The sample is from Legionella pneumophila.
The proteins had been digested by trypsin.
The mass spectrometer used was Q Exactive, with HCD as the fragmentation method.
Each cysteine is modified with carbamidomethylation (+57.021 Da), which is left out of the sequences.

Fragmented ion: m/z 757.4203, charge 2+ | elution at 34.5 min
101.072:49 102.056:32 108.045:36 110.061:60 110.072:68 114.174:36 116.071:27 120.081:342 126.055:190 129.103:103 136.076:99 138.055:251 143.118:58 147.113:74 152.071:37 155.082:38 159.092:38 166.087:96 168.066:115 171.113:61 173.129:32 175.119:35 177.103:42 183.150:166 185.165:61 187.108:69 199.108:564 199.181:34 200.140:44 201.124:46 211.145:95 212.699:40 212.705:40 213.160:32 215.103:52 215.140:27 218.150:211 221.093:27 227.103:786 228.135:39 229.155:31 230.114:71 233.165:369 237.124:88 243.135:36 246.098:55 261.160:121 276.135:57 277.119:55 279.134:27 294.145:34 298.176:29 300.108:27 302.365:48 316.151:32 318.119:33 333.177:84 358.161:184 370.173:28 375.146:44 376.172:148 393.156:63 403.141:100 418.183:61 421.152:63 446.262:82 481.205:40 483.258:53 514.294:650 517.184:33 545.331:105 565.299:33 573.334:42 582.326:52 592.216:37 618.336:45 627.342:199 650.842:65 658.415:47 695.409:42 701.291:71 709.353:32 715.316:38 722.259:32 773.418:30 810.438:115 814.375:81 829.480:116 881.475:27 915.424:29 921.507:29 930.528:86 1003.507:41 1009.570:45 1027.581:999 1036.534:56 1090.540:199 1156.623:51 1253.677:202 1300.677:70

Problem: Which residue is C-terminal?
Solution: Residue: lysine (K).

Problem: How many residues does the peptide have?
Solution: It contains 14 residues.

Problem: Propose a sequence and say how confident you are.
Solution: FLPEPTGNIVIDAK
Posterior probability: 0.99

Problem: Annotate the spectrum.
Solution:
102.06 → E immonium
120.08 → F immonium
129.10 → y(1)-H2O
147.11 → y(1)
200.14 → y(2)-H2O
201.12 → y(2)-NH3
218.15 → y(2)
233.17 → a(2)
261.16 → b(2)
316.15 → y(3)-NH3
333.18 → y(3)
370.17 → int. PTGN
446.26 → y(4)
483.26 → int. PTGNI
514.29 → y(10)++
545.33 → y(5)
582.33 → int. PTGNIV
618.34 → y(12)-H2O++
627.34 → y(12)++
658.42 → y(6)
829.48 → y(8)
930.53 → y(9)
1009.57 → y(10)-H2O
1027.58 → y(10)
1156.62 → y(11)
1253.68 → y(12)

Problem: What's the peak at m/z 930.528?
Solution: m/z 930.528 is assigned as y(9), that is, the last 9 residues (TGNIVIDAK), charge 1+.

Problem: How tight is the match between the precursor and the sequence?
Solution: Theoretical m/z 757.4167; mass error +4.8 ppm.

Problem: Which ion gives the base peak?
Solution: Peak at m/z 1027.581, assigned y(10): the last 10 residues (PTGNIVIDAK), charge 1+.

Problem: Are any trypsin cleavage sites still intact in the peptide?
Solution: No.